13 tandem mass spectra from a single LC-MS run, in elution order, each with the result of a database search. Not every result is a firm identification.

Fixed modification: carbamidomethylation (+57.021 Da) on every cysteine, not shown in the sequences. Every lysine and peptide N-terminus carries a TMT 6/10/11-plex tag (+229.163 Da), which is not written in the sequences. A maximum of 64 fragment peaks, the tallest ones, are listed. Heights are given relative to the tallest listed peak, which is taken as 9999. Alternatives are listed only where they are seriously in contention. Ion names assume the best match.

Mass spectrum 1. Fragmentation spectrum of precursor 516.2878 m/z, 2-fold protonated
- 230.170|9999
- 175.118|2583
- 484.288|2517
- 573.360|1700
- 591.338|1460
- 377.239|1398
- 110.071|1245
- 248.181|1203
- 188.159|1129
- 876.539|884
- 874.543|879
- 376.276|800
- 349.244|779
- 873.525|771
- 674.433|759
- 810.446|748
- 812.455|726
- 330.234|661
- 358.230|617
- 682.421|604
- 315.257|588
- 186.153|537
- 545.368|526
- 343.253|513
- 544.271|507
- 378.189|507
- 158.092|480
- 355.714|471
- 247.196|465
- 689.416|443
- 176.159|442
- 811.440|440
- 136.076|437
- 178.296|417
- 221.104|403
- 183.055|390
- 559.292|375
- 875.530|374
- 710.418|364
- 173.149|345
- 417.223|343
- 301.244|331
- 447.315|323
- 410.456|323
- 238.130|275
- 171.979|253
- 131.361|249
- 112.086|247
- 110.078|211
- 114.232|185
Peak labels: -
Putative peptide: no reliable match

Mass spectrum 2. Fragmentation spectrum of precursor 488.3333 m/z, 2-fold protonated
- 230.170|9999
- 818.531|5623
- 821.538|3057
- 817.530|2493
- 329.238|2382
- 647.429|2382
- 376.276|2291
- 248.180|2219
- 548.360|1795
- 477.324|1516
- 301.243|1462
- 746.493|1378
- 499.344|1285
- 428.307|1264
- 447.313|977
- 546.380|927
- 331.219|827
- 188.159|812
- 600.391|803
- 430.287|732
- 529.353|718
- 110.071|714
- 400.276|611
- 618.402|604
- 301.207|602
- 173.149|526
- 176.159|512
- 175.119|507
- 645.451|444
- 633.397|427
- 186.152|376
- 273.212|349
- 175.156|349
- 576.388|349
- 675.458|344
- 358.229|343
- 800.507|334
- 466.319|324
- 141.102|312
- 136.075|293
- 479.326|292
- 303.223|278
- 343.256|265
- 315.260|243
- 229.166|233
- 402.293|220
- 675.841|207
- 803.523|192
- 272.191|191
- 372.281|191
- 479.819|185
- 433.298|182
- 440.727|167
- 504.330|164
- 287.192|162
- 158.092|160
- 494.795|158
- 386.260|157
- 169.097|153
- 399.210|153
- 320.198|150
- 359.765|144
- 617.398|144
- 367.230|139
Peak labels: -
Putative peptide: unassigned

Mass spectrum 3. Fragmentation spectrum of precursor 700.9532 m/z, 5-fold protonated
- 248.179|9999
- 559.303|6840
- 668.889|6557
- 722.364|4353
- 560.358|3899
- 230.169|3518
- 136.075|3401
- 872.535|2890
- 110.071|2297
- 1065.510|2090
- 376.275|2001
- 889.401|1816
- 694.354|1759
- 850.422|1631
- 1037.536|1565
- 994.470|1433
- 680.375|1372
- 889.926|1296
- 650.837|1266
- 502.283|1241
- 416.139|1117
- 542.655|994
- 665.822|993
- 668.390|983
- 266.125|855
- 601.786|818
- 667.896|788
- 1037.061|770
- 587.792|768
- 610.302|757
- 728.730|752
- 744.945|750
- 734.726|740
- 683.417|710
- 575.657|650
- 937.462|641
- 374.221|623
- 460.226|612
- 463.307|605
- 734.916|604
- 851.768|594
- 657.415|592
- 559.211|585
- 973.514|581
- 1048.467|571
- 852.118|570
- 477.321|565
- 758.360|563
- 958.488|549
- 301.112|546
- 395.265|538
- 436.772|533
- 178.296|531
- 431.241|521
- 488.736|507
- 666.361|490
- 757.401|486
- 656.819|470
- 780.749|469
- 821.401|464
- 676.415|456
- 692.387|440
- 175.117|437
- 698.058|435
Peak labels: -
Putative peptide: no confident match

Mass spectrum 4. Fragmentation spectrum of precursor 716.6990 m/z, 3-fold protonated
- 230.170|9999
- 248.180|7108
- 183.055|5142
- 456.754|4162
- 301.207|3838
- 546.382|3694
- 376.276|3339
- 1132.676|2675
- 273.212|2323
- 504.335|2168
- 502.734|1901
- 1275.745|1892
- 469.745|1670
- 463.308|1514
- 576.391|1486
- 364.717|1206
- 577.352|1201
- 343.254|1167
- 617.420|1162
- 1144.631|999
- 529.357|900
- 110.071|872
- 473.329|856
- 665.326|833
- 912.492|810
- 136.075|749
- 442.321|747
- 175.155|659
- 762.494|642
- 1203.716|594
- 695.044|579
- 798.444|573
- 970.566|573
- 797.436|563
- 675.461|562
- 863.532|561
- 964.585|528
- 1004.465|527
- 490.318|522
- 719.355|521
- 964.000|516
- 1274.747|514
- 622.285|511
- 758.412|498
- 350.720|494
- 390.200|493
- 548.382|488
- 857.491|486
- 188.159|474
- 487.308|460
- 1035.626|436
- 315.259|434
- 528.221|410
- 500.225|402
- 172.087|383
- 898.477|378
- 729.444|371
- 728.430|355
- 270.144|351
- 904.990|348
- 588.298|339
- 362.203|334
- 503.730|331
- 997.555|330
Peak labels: -
Putative peptide: no reliable match

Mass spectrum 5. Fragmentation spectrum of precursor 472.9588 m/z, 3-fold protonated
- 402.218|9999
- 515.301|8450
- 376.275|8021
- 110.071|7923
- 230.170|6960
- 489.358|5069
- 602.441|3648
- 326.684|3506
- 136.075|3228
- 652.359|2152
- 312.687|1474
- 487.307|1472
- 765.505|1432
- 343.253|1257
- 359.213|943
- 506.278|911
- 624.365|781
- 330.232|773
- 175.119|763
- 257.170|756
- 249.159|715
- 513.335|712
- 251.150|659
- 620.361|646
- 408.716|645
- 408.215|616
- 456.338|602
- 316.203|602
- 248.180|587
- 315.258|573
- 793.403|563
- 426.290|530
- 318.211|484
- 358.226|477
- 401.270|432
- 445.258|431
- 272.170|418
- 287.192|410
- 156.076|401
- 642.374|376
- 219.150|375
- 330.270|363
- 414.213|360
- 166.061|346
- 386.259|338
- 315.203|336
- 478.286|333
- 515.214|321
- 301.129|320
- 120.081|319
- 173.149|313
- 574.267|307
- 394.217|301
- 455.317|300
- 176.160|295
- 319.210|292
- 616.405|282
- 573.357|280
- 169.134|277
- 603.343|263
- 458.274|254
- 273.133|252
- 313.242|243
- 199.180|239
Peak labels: 402.218 (b2), 515.301 (b3), 376.275 (y1), 110.071 (immonium H), 230.170 (tag ion), 489.358 (y2), 602.441 (y3), 326.684 (b4^2), 136.075 (immonium Y), 652.359 (b4), 487.307 (a3), 765.505 (y4), 624.365 (a4), 251.150 (internal IH), 408.716 (b5^2 M+1), 408.215 (b5^2), 287.192 (b1), 414.213 (internal IHY), 301.129 (internal HY), 273.133 (internal HY-CO)
Putative peptide: GDIHYLIK, secure
Precursor error: +0.2 ppm | Protein: Chromodomain-helicase-DNA-binding protein 5 (Chd5, A2A8L1) | Species: Mus musculus

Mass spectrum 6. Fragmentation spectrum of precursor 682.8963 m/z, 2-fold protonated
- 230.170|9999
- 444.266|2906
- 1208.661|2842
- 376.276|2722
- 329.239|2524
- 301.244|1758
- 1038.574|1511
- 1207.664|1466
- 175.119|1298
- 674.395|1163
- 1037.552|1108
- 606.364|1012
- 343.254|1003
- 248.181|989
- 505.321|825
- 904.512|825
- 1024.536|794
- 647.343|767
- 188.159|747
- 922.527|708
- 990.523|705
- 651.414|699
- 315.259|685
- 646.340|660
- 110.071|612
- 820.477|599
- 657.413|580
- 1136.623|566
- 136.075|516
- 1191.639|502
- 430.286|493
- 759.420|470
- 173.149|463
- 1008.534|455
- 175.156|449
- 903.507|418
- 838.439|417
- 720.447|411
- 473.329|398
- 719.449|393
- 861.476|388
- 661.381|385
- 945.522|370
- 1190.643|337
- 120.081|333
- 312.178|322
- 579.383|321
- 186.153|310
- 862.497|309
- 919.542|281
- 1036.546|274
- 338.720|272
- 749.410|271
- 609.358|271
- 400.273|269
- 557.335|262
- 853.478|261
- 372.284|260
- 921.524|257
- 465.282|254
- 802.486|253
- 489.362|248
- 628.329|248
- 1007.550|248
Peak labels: -
Putative peptide: not identified

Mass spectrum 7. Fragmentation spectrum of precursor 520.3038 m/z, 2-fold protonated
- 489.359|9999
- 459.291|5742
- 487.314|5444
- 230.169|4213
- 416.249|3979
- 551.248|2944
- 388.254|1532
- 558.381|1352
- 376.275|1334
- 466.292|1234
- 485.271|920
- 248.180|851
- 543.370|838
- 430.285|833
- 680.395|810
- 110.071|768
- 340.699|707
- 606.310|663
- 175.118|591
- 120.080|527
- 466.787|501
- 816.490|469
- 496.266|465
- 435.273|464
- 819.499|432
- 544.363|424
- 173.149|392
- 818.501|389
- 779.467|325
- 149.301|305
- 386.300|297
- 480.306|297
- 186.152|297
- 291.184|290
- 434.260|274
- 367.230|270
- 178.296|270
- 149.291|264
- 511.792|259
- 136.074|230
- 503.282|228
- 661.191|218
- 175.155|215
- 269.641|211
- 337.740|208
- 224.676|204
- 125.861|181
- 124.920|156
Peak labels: -
Putative peptide: unidentified

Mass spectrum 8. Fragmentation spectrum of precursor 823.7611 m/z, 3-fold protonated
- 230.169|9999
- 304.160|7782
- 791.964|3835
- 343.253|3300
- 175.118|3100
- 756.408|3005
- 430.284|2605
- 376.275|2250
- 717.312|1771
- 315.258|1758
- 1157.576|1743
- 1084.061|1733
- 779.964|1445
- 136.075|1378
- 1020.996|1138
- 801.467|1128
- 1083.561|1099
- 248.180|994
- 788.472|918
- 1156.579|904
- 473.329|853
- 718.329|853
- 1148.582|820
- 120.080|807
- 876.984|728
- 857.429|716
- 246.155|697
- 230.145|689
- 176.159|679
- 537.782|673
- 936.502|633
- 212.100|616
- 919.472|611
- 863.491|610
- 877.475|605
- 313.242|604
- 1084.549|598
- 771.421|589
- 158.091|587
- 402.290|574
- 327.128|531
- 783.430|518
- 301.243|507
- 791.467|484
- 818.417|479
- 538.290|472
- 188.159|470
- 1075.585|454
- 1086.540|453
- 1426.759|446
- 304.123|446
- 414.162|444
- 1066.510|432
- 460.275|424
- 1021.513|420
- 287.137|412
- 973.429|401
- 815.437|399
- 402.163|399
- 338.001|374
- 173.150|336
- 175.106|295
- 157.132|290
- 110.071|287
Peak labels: 230.169 (tag ion), 304.160 (y2), 343.253 (b1), 175.118 (y1), 756.408 (b5), 430.284 (b2), 717.312 (y6), 315.258 (a1), 1084.061 (b15^2 M+1), 136.075 (immonium Y), 1083.561 (b15^2), 120.080 (immonium F), 876.984 (b11^2), 857.429 (y12^2), 537.782 (y7^2), 212.100 (internal PN), 919.472 (b6), 158.091 (y1-NH3), 402.290 (a2), 327.128 (internal PND), 414.162 (internal SPND), 287.137 (y2-NH3), 402.163 (y3-NH3)
Putative peptide: LSPNDYFSLEKPSNDER, probable
Precursor error: +1.0 ppm | Protein: Protocadherin alpha-4 (Pcdha4, O88689) | Species: Mus musculus

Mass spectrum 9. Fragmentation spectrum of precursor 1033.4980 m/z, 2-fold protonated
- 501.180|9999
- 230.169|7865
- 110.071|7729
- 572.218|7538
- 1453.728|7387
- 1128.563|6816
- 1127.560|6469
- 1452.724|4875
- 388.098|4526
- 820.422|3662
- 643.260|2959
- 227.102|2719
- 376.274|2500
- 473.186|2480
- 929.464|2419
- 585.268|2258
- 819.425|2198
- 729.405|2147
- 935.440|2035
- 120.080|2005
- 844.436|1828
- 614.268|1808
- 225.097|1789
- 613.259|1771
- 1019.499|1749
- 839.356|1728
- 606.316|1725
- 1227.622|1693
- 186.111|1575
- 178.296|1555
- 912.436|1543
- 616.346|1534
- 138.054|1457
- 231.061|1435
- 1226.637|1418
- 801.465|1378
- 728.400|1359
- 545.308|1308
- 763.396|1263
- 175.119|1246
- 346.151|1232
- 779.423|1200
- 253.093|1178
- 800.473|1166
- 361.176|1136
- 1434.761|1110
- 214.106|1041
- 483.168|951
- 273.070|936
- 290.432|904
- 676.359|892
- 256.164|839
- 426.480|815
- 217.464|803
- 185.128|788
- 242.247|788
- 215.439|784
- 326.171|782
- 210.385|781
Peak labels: -
Putative peptide: no peptide assigned

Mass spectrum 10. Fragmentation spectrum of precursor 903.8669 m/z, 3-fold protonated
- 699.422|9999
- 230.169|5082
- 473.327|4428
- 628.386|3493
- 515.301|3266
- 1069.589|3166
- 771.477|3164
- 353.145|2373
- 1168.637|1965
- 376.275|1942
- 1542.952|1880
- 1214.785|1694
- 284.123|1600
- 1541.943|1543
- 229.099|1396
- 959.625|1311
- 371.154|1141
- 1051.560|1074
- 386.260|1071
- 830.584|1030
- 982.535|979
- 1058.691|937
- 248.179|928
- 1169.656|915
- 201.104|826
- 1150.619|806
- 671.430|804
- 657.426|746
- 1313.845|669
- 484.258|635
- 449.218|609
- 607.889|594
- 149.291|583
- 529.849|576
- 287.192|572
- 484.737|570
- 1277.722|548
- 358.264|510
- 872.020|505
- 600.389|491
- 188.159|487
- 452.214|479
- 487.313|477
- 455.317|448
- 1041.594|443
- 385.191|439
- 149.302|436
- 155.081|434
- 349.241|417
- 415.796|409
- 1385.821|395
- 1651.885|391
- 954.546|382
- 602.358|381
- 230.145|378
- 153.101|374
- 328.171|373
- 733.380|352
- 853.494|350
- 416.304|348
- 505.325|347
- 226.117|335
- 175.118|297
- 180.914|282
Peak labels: -
Putative peptide: unknown

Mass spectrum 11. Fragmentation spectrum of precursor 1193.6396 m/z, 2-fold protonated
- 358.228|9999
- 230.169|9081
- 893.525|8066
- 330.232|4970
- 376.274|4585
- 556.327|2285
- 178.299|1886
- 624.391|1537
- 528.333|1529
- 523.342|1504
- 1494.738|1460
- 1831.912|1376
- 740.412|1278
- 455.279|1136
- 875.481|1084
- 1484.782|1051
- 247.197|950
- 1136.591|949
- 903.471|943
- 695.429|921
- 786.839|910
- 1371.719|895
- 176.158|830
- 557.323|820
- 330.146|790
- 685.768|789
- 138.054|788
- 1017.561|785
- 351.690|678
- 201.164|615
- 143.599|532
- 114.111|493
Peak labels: 358.228 (b1), 230.169 (tag ion), 893.525 (y6), 330.232 (a1), 376.274 (y1), 556.327 (b3), 624.391 (y3), 528.333 (a3), 523.342 (y2), 740.412 (b5), 455.279 (b2), 875.481 (a6), 903.471 (b6), 695.429 (y4)
Putative peptide: QPTPSYLFSQDPTATFK, secure
Precursor error: +1.0 ppm | Protein: Histone-lysine N-methyltransferase SETD1B (Setd1b, Q8CFT2) | Species: Mus musculus

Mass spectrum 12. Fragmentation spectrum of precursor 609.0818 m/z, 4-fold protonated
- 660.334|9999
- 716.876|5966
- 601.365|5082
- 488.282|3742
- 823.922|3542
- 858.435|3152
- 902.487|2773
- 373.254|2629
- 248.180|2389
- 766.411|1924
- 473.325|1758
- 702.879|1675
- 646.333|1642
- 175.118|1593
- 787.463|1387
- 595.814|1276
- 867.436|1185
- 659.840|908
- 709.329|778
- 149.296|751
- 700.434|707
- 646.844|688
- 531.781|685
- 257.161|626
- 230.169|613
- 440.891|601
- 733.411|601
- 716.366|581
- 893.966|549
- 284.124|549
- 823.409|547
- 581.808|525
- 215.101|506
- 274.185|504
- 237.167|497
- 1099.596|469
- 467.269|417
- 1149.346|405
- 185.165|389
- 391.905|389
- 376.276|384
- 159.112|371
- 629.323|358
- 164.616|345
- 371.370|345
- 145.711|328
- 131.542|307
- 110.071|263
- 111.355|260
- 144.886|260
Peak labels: -
Putative peptide: no confident match

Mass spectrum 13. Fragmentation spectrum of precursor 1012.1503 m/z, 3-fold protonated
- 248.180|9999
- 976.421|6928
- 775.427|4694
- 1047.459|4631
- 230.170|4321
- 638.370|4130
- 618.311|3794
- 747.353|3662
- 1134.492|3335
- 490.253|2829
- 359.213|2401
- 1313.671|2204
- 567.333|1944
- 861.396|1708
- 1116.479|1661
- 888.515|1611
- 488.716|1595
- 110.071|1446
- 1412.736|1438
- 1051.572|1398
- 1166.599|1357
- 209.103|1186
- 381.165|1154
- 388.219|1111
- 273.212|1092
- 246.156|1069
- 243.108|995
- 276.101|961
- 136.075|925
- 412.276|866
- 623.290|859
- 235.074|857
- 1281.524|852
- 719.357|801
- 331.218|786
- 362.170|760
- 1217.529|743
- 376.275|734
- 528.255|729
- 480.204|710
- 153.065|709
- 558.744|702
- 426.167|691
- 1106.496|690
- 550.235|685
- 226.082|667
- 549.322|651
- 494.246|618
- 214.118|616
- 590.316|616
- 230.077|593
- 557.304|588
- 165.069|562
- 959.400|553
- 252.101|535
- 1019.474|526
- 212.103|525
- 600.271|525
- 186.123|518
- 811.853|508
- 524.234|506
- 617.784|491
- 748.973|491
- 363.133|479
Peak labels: -
Putative peptide: unassigned

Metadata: The study covers Homo sapiens and Mus musculus. Lysis, reduction/alkylation, SP3 trypsin digestion, TMT isobaric labelling, pooling, offline high pH reversed-phase fractionation; nanoLC C18 with DDA on Orbitrap Fusion Lumos, positive mode. Proteins were cut into peptides with trypsin. The fragments were produced by HCD.